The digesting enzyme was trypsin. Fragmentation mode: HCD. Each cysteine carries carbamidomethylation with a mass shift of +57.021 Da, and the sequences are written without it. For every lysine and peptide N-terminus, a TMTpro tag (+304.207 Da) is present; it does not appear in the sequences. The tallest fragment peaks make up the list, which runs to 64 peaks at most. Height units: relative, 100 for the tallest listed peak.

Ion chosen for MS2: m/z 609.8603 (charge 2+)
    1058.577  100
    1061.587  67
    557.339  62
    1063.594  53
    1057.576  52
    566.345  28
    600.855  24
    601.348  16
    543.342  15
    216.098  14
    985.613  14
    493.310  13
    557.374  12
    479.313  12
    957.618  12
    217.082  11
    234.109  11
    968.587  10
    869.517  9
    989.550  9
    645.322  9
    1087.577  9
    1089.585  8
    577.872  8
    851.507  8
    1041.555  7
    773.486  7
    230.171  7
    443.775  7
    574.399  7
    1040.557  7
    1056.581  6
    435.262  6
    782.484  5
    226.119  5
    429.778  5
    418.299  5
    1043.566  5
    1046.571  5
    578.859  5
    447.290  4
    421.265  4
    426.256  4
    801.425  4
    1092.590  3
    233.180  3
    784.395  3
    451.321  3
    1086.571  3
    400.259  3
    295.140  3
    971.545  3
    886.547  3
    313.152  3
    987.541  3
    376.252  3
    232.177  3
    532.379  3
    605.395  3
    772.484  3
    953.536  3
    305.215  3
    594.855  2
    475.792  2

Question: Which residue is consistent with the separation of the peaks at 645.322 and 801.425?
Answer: The gap comes to 156.103. The residue that fits is arginine (R), residue mass 156.101.

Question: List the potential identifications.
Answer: LRPQSVQS - 99%

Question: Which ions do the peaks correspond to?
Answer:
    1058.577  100 [?]
    1061.587  67 [?]
    557.339  62 [b7++]
    1063.594  53 [?]
    1057.576  52 [?]
    566.345  28 [?]
    600.855  24 [precursor-H2O++]
    601.348  16 [precursor-NH3++]
    543.342  15 [?]
    216.098  14 [y2-H2O+]
    985.613  14 [b6+]
    493.310  13 [b6++]
    557.374  12 [b2-NH3+]
    479.313  12 [?]
    957.618  12 [a6+]
    217.082  11 [y2-NH3+]
    234.109  11 [y2+]
    968.587  10 [b6-NH3+]
    869.517  9 [b5-NH3+]
    989.550  9 [?]
    645.322  9 [y6+]
    1087.577  9 [?]
    1089.585  8 [?]
    577.872  8 [?]
    851.507  8 [?]
    1041.555  7 [?]
    773.486  7 [?]
    230.171  7 [?]
    443.775  7 [b5++]
    574.399  7 [b2+]
    1040.557  7 [?]
    1056.581  6 [?]
    435.262  6 [b5-NH3++]
    782.484  5 [b4-NH3+]
    226.119  5 [?]
    429.778  5 [?]
    418.299  5 [b1+]
    1043.566  5 [?]
    1046.571  5 [?]
    578.859  5 [?]
    447.290  4 [?]
    421.265  4 [?]
    426.256  4 [?]
    801.425  4 [y7+]
    1092.590  3 [?]
    233.180  3 [?]
    784.395  3 [y7-NH3+]
    451.321  3 [?]
    1086.571  3 [?]
    400.259  3 [b4++]
    295.140  3 [internal PQS-H2O]
    971.545  3 [?]
    886.547  3 [b5+]
    313.152  3 [internal PQS]
    987.541  3 [?]
    376.252  3 [?]
    232.177  3 [?]
    532.379  3 [?]
    605.395  3 [?]
    772.484  3 [?]
    953.536  3 [?]
    305.215  3 [intact tag]
    594.855  2 [?]
    475.792  2 [?]

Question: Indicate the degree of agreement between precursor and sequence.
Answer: Calculation gives m/z 609.8599, hence an error of +0.6 ppm.